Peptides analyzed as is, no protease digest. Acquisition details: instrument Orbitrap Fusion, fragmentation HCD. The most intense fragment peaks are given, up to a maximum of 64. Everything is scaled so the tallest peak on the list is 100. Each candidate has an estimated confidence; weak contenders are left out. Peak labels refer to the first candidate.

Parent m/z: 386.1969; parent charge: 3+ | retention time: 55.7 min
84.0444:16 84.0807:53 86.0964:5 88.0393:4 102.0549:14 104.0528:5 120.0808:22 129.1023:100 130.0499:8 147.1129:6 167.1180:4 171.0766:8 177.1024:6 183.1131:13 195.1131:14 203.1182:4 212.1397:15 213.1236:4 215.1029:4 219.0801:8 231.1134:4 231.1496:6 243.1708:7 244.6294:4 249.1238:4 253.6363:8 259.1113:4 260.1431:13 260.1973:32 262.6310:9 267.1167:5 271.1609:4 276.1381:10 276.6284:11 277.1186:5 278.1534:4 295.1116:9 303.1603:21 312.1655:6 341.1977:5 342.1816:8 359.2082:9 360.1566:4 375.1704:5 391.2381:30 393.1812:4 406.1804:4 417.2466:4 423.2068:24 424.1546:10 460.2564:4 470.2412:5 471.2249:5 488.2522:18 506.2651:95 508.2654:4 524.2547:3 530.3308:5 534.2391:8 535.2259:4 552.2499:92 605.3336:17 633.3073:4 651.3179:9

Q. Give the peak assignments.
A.
| m/z | ion |
|---|---|
| 260.20 | y2 |
| 391.24 | y3 |
| 506.27 | y4 |
| 253.64 | y4^2+ |
| 605.33 | y5 |
| 276.14 | b2 |
| 423.21 | b3 |
| 552.25 | b4 |
| 276.63 | b4^2+ |
| 651.32 | b5 |
| 243.17 | y2-NH3 |
| 488.25 | y4-H2O |
| 244.63 | y4-H2O^2+ |
| 212.14 | b2-CH4SO |
| 259.11 | b2-NH3 |
| 359.21 | b3-CH4SO |
| 406.18 | b3-NH3 |
| 534.24 | b4-H2O |
| 535.23 | b4-NH3 |
| 633.31 | b5-H2O |
| 524.25 | a4 |
| 215.10 | VD internal |
| 249.12 | FE-CO internal |
| 260.14 | MK internal |
| 267.12 | M[Oxidation]F-CO internal |
| 277.12 | FE internal |
| 295.11 | M[Oxidation]F internal |
| 375.17 | DMK internal |
| 424.15 | M[Oxidation]FE internal |
| 84.04 | immonium E-H2O |
| 84.08 | immonium K-NH3 |
| 86.10 | immonium L/I |
| 88.04 | immonium D |
| 102.05 | immonium E |
| 104.05 | immonium M |
| 120.08 | immonium F |

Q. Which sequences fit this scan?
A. KM[Oxidation]FEVDMKI (0.99)

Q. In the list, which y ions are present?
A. y2, y3, y4 and y5.

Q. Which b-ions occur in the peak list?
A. b2, b3, b4 and b5.

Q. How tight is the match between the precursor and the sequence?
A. That is an error of +1.8 ppm, since the calculated m/z is 386.1962.